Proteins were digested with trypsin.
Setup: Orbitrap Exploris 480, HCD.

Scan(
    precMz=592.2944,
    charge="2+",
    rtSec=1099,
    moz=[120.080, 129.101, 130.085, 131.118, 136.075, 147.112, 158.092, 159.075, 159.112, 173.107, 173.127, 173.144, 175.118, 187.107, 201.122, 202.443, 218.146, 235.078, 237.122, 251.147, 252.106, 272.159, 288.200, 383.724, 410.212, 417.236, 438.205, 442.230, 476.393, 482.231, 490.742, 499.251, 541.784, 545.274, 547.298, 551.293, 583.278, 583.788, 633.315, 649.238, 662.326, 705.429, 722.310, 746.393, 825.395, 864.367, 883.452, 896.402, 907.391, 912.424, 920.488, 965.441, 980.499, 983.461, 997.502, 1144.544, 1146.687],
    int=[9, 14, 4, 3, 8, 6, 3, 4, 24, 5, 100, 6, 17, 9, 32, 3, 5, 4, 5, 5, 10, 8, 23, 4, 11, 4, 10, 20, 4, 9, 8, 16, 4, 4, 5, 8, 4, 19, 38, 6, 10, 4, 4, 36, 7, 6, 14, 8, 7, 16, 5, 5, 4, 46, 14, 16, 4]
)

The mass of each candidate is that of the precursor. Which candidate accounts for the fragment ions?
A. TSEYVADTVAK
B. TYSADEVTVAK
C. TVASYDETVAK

C

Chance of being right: 0.99
Peak identities:
y1 147.112
y2 218.146
y5 547.298
y6 662.326
y7 825.395
y8 912.424
y9 983.461
b2 201.122
b3 272.159
y1-H2O 129.101
y1-NH3 130.085
y9-H2O 965.441
a2 173.127
precursor-H2O^2 583.278
precursor-NH3^2 583.788
imm(Y) 136.075